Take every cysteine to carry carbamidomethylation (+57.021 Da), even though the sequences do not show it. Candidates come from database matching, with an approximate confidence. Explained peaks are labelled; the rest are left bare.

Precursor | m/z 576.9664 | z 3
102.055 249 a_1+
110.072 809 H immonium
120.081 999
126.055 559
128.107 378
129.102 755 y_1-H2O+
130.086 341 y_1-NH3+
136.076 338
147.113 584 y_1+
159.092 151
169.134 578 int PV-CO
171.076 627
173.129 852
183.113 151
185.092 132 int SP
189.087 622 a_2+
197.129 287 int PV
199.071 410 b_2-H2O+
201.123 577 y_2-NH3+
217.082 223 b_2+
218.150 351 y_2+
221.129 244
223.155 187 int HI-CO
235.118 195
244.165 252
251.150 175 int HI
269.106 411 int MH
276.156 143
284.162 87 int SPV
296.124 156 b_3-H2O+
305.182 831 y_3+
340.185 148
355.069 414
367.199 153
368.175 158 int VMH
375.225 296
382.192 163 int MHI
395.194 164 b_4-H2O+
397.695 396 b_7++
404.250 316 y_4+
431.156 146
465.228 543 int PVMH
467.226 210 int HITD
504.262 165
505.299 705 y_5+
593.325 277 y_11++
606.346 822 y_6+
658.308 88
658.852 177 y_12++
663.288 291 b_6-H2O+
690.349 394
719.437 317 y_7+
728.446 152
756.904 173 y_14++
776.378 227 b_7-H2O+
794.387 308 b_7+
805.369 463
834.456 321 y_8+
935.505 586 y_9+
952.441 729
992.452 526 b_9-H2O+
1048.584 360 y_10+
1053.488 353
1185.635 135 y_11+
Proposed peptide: ESPVMHITDLTTVSAK
Confidence in the match: very high
Modifications: none
Formula: C74H125N19O26S
Error: +0.6 ppm
Backbone bonds with an ion: 13 of 15
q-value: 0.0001
Observed mass: 1727.877 Da
Stretches of unproven order: E1-S2, P3-V4

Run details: Proteolysis: trypsin. The instrument in this experiment was Q Exactive.